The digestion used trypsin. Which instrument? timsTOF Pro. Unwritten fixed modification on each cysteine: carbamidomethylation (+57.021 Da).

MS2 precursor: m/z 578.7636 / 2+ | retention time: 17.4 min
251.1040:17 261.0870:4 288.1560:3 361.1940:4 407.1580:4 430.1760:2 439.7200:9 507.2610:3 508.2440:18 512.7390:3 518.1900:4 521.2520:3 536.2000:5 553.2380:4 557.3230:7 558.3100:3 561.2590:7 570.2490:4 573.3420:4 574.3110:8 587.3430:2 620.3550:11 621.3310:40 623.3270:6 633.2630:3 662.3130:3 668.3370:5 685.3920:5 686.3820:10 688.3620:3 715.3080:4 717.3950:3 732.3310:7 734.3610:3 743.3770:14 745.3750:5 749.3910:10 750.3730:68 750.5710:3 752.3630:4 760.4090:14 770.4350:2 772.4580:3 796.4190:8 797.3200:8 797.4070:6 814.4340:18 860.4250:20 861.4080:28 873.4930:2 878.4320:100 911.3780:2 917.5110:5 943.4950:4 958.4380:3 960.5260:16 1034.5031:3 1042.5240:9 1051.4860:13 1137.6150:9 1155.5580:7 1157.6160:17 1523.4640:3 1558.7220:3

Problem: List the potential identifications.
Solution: DYQELM[+15.9949]N[+0.9840]VK (good)

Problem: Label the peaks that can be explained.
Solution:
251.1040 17 a2+
261.0870 4 b2-H2O+
288.1560 3 ?
361.1940 4 ?
407.1580 4 b3+
430.1760 2 ?
439.7200 9 y7++
507.2610 3 ?
508.2440 18 y4+
512.7390 3 y8-NH3++
518.1900 4 b4-H2O+
521.2520 3 y8++
536.2000 5 b4+
553.2380 4 ?
557.3230 7 ?
558.3100 3 ?
561.2590 7 ?
570.2490 4 parent-NH3++
573.3420 4 ?
574.3110 8 ?
587.3430 2 ?
620.3550 11 ?
621.3310 40 y5+
623.3270 6 ?
633.2630 3 ?
662.3130 3 ?
668.3370 5 ?
685.3920 5 ?
686.3820 10 ?
688.3620 3 ?
715.3080 4 ?
717.3950 3 ?
732.3310 7 ?
734.3610 3 ?
743.3770 14 ?
745.3750 5 ?
749.3910 10 ?
750.3730 68 y6+
750.5710 3 ?
752.3630 4 ?
760.4090 14 ?
770.4350 2 ?
772.4580 3 ?
796.4190 8 ?
797.3200 8 ?
797.4070 6 ?
814.4340 18 y7-CH4SO+
860.4250 20 y7-H2O+
861.4080 28 y7-NH3+
873.4930 2 ?
878.4320 100 y7+
911.3780 2 ?
917.5110 5 ?
943.4950 4 ?
958.4380 3 ?
960.5260 16 ?
1034.5031 3 ?
1042.5240 9 ?
1051.4860 13 ?
1137.6150 9 ?
1155.5580 7 ?
1157.6160 17 ?
1523.4640 3 ?
1558.7220 3 ?

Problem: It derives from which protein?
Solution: Keratin, type II cytoskeletal 2 epidermal (KRT2, P35908, Homo sapiens), residues 462 to 470.

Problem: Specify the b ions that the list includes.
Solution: b3 and b4.

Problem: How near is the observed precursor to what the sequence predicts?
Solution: Against the calculated m/z of 578.7632, the error is +0.7 ppm.

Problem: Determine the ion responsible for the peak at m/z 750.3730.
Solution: m/z 750.3730 is identified as y6+, representing the last 6 residues (ELMNVK), charge 1+.